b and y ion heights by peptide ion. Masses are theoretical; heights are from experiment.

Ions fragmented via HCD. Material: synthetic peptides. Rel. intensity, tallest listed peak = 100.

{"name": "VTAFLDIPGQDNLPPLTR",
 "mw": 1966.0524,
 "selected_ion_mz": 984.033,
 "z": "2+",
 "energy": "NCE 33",
 "mass": [175.1190, 201.1234, 272.1605, 276.1666, 419.2289, 486.3035, 532.3130, 583.3562, 604.3251, 647.3399, 660.8671, 696.4403, 760.4240, 810.4832, 925.5101, 1053.5687, 1110.5902, 1207.6429, 1320.7271, 1435.7540, 1548.8380],
 "intensity": [2, 3, 3, 3, 5, 4, 4, 32, 6, 10, 1, 2, 2, 11, 5, 1, 5, 100, 7, 9, 3],
 "assignment": ["y1", "b2", "b3", "y2", "b4", "y4", "b5", "y5", "y11 2+", "b6", "y12 2+", "y6", "b7", "y7", "y8", "y9", "y10", "y11", "y12", "y13", "y14"]}

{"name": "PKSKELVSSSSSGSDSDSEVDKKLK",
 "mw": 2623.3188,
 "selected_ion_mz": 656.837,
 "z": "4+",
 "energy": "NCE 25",
 "mass": [147.1128, 226.1550, 258.6970, 260.1969, 342.2080, 365.7447, 388.2918, 391.7422, 435.2582, 473.7820, 478.7742, 492.9107, 498.9142, 516.3868, 521.9214, 522.2902, 527.9249, 556.9356, 565.8062, 570.3246, 574.8115, 585.9463, 609.3223, 614.9570, 631.4138, 632.3250, 637.8329, 675.8410, 681.3490, 683.4086, 704.3517, 730.4822, 738.8625, 747.8677, 791.3837, 800.3976, 826.7451, 834.8998, 839.8920, 843.0959, 869.5091, 878.4158, 921.9318, 946.5568, 956.5411, 971.4660, 1043.5731, 1054.9769],
 "intensity": [6, 17, 6, 4, 8, 3, 3, 94, 39, 16, 33, 5, 4, 5, 4, 38, 7, 7, 33, 4, 13, 6, 22, 6, 6, 7, 12, 15, 4, 8, 70, 4, 18, 100, 85, 39, 6, 54, 11, 18, 7, 38, 88, 4, 6, 10, 3, 5],
 "assignment": ["y1", "b2", "y4 2+", "y2", "b6 2+", "y6 2+", "y3", "b7 2+", "b8 2+", "y8 2+", "b9 2+", "b15 3+", "y14 3+", "y4", "b16 3+", "b10 2+", "y15 3+", "y16 3+", "b11 2+", "b5", "y10 2+", "y17 3+", "b12 2+", "y18 3+", "y5", "y11 2+", "b13 2+", "y12 2+", "b14 2+", "b6", "y13 2+", "y6", "b15 2+", "y14 2+", "y15 2+", "y23 3+", "b24 3+", "y16 2+", "b17 2+", "y24 3+", "b8", "y17 2+", "y18 2+", "y8", "b9", "y19 2+", "b10", "b21 2+"]}

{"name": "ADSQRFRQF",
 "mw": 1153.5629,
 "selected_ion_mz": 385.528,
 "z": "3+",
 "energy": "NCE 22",
 "mass": [166.0863, 187.0713, 294.1448, 377.2114, 431.2199, 441.2407, 450.2459, 484.7567, 495.2492, 542.2701, 597.3143],
 "intensity": [2, 9, 1, 2, 1, 4, 1, 92, 2, 100, 1],
 "assignment": ["y1", "b2", "y2", "y5 2+", "b7 2+", "y6 2+", "y3", "y7 2+", "b8 2+", "y8 2+", "y4"]}

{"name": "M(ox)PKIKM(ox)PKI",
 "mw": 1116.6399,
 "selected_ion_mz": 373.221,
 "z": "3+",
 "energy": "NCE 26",
 "mass": [132.1019, 245.0954, 252.6461, 260.1969, 307.6884, 316.6936, 357.2496, 381.2061, 437.2831, 485.8095, 493.7799, 504.2850, 614.3694, 632.3800, 745.4641, 873.5590],
 "intensity": [33, 4, 5, 10, 10, 11, 54, 7, 18, 100, 20, 23, 25, 21, 13, 3],
 "assignment": ["y1", "b2", "y4 2+", "y2", "b5 2+", "y5 2+", "y3", "b6 2+", "y7 2+", "y8 2+", "b8 2+", "y4", "b5", "y5", "y6", "y7"]}

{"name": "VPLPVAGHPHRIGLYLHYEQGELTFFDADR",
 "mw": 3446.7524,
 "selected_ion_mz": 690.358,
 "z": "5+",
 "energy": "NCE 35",
 "mass": [175.1190, 181.0951, 197.1284, 290.1459, 310.2125, 312.1428, 361.1830, 385.6770, 407.2653, 476.2100, 492.7429, 506.3337, 581.3356, 620.0248, 623.2784, 717.3934, 760.0797, 770.3468, 779.0868, 804.4621, 822.1010, 861.0041, 871.3945, 929.5336, 984.4785, 991.5239, 1075.5865, 1232.6478],
 "intensity": [46, 1, 85, 6, 19, 8, 72, 5, 5, 81, 1, 2, 2, 2, 100, 2, 2, 51, 4, 4, 8, 4, 23, 4, 5, 2, 2, 3],
 "assignment": ["y1", "y3 2+", "b2", "y2", "b3", "y5 2+", "y3", "y6 2+", "b4", "y4", "y8 2+", "b5", "b11 2+", "b17 3+", "y5", "b19 3+", "b20 3+", "y6", "b21 3+", "b15 2+", "b22 3+", "b16 2+", "y7", "b17 2+", "y8", "b26 3+", "b19 2+", "b22 2+"]}

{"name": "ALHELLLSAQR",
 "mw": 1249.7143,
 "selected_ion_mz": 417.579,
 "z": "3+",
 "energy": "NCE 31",
 "mass": [175.1190, 185.1284, 187.6110, 226.1186, 231.1270, 282.6606, 287.6690, 303.1775, 322.1874, 374.2146, 439.2607, 451.2299, 461.2467, 533.8038, 564.3140, 574.3307, 677.3981, 687.4148, 790.4822, 929.5414],
 "intensity": [10, 1, 1, 1, 2, 1, 1, 13, 9, 22, 1, 28, 100, 1, 43, 24, 25, 1, 1, 1],
 "assignment": ["y1", "b2", "y3 2+", "b4 2+", "y4 2+", "b5 2+", "y5 2+", "y2", "b3", "y3", "b8 2+", "b4", "y4", "y9 2+", "b5", "y5", "b6", "y6", "b7", "y8"]}

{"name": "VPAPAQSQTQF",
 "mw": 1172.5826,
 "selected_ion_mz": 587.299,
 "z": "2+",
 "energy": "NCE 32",
 "mass": [166.0863, 197.1284, 268.1656, 294.1448, 365.2183, 395.1925, 436.2554, 564.3140, 651.3461, 779.4046, 880.4523, 906.4316, 1008.5109],
 "intensity": [100, 38, 38, 19, 6, 6, 24, 77, 35, 70, 31, 5, 12],
 "assignment": ["y1", "b2", "b3", "y2", "b4", "y3", "b5", "b6", "b7", "b8", "b9", "y8", "b10"]}

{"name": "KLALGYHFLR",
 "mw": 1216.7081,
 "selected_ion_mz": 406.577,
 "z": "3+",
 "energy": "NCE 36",
 "mass": [175.1190, 286.6688, 288.2030, 368.2005, 396.7112, 435.2714, 453.2532, 488.7718, 572.3303, 646.3923, 735.3937, 792.4152, 905.4992, 976.5363],
 "intensity": [54, 47, 20, 10, 20, 70, 16, 6, 58, 2, 18, 100, 32, 16],
 "assignment": ["y1", "y4 2+", "y2", "y5 2+", "y6 2+", "y3", "y7 2+", "y8 2+", "y4", "b6", "y5", "y6", "y7", "y8"]}

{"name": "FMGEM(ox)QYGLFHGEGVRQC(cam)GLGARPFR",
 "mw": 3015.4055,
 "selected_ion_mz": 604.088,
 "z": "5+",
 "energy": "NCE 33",
 "mass": [175.1190, 279.1162, 336.1376, 491.9334, 553.9547, 599.6411, 648.6638, 686.3585, 705.3657, 759.7201, 802.4063, 830.4285, 972.4921],
 "intensity": [11, 7, 4, 4, 27, 34, 43, 21, 100, 76, 26, 16, 4],
 "assignment": ["y1", "b2", "b3", "y13 3+", "y15 3+", "y16 3+", "y17 3+", "y18 3+", "y19 3+", "y20 3+", "y21 3+", "y15 2+", "y17 2+"]}

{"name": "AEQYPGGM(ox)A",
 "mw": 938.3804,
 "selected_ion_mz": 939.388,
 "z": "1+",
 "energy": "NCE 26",
 "mass": [201.0870, 237.0903, 294.1118, 329.1456, 351.1333, 448.1860, 492.2089, 589.2617, 611.2494, 646.2831, 703.3046, 739.3079, 850.3400],
 "intensity": [1, 1, 1, 9, 1, 100, 4, 1, 14, 1, 2, 2, 3],
 "assignment": ["b2", "y2", "y3", "b3", "y4", "y5", "b4", "b5", "y6", "b6", "b7", "y7", "b8"]}

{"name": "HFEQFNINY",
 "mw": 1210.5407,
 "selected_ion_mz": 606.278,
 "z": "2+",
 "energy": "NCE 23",
 "mass": [182.0812, 271.6215, 285.1346, 296.1241, 345.1557, 402.1772, 409.2082, 414.1772, 458.7192, 515.7407, 523.2511, 542.2358, 670.3195, 689.3042, 798.3781, 803.3471, 916.4312, 1030.4741],
 "intensity": [30, 1, 5, 75, 6, 41, 8, 6, 33, 6, 2, 34, 1, 29, 1, 100, 92, 28],
 "assignment": ["y1", "b4 2+", "b2", "y2", "b5 2+", "b6 2+", "y3", "b3", "b7 2+", "b8 2+", "y4", "b4", "y5", "b5", "y6", "b6", "b7", "b8"]}

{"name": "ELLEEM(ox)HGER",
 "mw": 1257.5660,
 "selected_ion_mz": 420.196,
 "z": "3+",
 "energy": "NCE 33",
 "mass": [175.1190, 243.1339, 249.6246, 304.1616, 323.1423, 361.1830, 387.6636, 452.1849, 498.2419, 508.7269, 645.2773, 774.3199, 903.3625],
 "intensity": [45, 44, 49, 18, 26, 100, 23, 43, 81, 33, 18, 24, 13],
 "assignment": ["y1", "b2", "y4 2+", "y2", "y5 2+", "y3", "y6 2+", "y7 2+", "y4", "y8 2+", "y5", "y6", "y7"]}

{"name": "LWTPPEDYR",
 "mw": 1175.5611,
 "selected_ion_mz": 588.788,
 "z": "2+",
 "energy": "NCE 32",
 "mass": [175.1190, 300.1707, 338.1823, 340.1559, 388.6823, 401.2183, 453.2092, 582.2518, 679.3046, 776.3574, 877.4050, 1063.4844],
 "intensity": [4, 49, 65, 12, 68, 10, 5, 4, 51, 100, 76, 2],
 "assignment": ["y1", "b2", "y2", "y5 2+", "y6 2+", "b3", "y3", "y4", "y5", "y6", "y7", "y8"]}